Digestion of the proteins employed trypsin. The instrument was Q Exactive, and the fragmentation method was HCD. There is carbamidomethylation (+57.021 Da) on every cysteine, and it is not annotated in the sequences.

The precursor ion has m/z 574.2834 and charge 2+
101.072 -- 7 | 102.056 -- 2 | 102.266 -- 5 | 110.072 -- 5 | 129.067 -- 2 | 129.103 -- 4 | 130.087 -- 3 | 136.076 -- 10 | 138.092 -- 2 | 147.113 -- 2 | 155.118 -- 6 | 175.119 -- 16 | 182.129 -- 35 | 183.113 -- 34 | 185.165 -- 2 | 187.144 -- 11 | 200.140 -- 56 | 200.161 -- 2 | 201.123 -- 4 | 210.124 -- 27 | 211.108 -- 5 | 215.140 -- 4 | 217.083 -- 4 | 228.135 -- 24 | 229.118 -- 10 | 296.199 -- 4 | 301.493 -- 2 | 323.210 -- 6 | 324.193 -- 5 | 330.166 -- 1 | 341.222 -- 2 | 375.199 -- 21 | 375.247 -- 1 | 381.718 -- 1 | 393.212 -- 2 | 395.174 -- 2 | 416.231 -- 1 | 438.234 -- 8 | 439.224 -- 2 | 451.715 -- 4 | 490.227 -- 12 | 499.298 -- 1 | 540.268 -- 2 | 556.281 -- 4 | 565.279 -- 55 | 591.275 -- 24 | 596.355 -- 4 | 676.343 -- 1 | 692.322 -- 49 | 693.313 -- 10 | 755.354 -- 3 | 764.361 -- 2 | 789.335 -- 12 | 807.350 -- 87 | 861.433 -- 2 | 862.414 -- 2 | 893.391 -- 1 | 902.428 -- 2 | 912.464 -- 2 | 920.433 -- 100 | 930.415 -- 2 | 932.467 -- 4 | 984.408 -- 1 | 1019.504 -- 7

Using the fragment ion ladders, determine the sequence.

With a charge of 2+, the precursor at m/z 574.2834 amounts to 1146.552 Da as a neutral molecule.

Series: y; read from: C-terminus; start: water plus a proton (19.018):
y1 175.119: +156.101 = R
y3 375.199: +200.080 = a gap (could be A + E, in either order)
y4 490.227: +115.028 = D
y5 591.275: +101.048 = T
y6 692.322: +101.047 = T
y7 807.350: +115.028 = D
y8 920.433: +113.083 = L/I
y9 1019.504: +99.071 = V
Final y -> MH+: 128.06 = Q

b ions read from the N-terminal end; the starting point is a proton (1.007):
b2 228.135: +227.128 = a gap (could be A + R, or L/I + N, or Q + V, in either order)
b3 341.222: +113.087 = L/I

Putting the steps together: QVLDTTD{200.080}R. This is not a full sequence. Any L could be I.

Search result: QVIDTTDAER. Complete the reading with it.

200.080: AE, 200.080 by calculation
Whole peptide: calculated 1146.552 Da, measured 1146.552.

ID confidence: 0.99
Peak assignments: 101.072 is a(1) | 102.056 is imm(E) | 175.119 is y(1) | 200.140 is a(2) | 201.123 is int(ID-CO) | 210.124 is b(2)-H2O | 211.108 is b(2)-NH3 | 217.083 is int(DT) | 228.135 is b(2) | 229.118 is int(ID) | 323.210 is b(3)-H2O | 324.193 is b(3)-NH3 | 330.166 is int(IDT) | 341.222 is b(3) | 375.199 is y(3) | 395.174 is y(7)-H2O^2 | 438.234 is b(4)-H2O | 439.224 is b(4)-NH3 | 451.715 is y(8)-H2O^2 | 490.227 is y(4) | 540.268 is b(5)-NH3 | 565.279 is parent-H2O^2 | 591.275 is y(5) | 692.322 is y(6) | 755.354 is b(7)-H2O | 789.335 is y(7)-H2O | 807.350 is y(7) | 902.428 is y(8)-H2O | 920.433 is y(8) | 1019.504 is y(9)